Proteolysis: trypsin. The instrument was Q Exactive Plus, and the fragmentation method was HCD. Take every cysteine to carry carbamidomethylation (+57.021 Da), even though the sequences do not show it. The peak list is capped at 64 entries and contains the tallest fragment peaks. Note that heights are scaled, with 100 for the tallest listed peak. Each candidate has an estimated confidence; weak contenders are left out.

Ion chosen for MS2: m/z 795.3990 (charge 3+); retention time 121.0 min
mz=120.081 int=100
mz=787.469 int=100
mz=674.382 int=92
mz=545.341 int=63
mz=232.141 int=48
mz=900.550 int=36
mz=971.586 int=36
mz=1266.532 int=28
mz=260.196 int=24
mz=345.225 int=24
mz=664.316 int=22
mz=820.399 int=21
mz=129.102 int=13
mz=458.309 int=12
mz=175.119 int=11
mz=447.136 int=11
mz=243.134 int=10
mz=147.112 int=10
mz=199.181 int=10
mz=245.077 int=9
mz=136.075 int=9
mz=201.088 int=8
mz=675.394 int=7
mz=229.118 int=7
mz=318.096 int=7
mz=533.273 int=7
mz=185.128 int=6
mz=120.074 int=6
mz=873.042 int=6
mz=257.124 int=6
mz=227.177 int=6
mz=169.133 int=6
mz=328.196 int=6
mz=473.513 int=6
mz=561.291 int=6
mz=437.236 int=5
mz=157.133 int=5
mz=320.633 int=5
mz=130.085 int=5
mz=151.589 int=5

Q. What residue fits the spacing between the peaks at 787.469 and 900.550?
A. That is a gap of 113.081, so it matches leucine or isoleucine (L/I) (residue mass 113.084).

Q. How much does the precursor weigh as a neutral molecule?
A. Using (m/z − 1.00728) × 3, the mass is 2383.175 Da.

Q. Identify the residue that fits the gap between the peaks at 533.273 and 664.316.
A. The observed gap, 131.043, agrees with the residue mass of methionine (M), 131.040.

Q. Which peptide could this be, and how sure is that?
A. LYQQMGVSDDEFALIESILGR (99%)

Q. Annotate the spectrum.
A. {"y1 +R": 175.119, "y2 +G": 232.141, "y3 +L": 345.225, "y4 +I": 458.309, "y5 +S": 545.341, "y6 +E": 674.382, "y7 +I": 787.469, "y8 +L": 900.550, "y9 +A": 971.586, "b4": 533.273, "b5 +M": 664.316, "b7 +GV": 820.399, "b11": 1266.532, "y3-NH3": 328.196, "int(AL-CO)": 157.133, "int(AL)": 185.128, "int(LI-CO)": 199.181, "int(LI)": 227.177, "int(IE)": 243.134, "int(DE)": 245.077, "int(QQ)": 257.124, "int(SDD)": 318.096, "int(SDDE)": 447.136, "imm. F": 120.081, "imm. Y": 136.075}

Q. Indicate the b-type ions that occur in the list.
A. b4, b5, b7 and b11.

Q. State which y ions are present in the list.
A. y1, y2, y3, y4, y5, y6, y7, y8 and y9.

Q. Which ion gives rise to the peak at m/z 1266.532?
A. m/z: 1266.532 | Ion: b11 | Description: the first 11 residues (LYQQMGVSDDE), charge 1+